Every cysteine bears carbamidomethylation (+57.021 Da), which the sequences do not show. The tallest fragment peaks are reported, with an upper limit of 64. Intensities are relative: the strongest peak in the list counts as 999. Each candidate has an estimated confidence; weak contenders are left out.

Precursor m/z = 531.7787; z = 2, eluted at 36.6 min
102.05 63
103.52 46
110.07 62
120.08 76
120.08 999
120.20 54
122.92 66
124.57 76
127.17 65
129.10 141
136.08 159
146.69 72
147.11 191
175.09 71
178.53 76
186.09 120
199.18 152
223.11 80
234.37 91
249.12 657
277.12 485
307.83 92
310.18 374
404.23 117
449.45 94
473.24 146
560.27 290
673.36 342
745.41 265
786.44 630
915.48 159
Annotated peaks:
mz,ion
147.11,y1
310.18,y2
473.24,y3
560.27,y4
673.36,y5
786.44,y6
915.48,y7
277.12,b2
129.10,y1-H2O
249.12,a2
102.05,imm E
120.08,imm F
136.08,imm Y
Putative peptide: FEILSYYK 0.99
Modified residues: none; Mass error: -0.5 ppm; From protein: Hypothetical lipoprotein (Fjoh_0248, A5FND4); Precursor neutral mass: 1061.543 Da; Order taken from the database: none

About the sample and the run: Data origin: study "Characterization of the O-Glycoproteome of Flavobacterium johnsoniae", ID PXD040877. In terms of species, the sample is from Flavobacterium johnsoniae UW101. Sample conditions: strain: UW101; extract: SDS-PAGE gel bands, trypsin digest. The peptides result from digestion with trypsin. The instrument used was Orbitrap Fusion Lumos.